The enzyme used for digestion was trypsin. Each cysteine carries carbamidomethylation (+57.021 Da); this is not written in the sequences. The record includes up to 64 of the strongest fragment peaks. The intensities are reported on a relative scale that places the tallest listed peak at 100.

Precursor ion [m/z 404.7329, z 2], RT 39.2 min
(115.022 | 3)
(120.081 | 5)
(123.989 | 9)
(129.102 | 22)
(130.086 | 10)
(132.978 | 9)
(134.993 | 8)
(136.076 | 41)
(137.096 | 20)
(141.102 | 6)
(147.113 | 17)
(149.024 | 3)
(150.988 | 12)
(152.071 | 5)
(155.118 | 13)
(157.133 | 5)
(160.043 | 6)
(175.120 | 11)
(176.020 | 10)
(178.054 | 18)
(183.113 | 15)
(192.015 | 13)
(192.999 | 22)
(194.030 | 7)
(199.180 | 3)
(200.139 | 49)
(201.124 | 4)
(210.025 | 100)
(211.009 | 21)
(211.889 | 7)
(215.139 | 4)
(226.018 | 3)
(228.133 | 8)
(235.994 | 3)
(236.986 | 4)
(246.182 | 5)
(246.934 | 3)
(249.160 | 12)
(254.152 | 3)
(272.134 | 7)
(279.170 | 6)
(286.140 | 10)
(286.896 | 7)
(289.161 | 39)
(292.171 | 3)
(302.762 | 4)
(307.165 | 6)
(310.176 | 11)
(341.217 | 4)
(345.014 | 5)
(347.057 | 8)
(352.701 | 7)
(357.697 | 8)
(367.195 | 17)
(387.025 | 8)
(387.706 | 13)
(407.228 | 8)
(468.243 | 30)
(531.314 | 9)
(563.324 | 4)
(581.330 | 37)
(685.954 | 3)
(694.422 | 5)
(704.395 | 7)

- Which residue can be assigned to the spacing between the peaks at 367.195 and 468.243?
  Delta = 101.048; match: threonine (T) (residue mass 101.048).

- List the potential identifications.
  NLLTGYK [99%]

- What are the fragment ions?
  200.139 a2, 136.076 Y immonium, 581.330 y5, 468.243 y4, 129.102 y1-H2O, 367.195 y3, 147.113 y1, 310.176 y2, 130.086 y1-NH3, 228.133 b2, 694.422 y6, 563.324 y5-H2O, 341.217 b3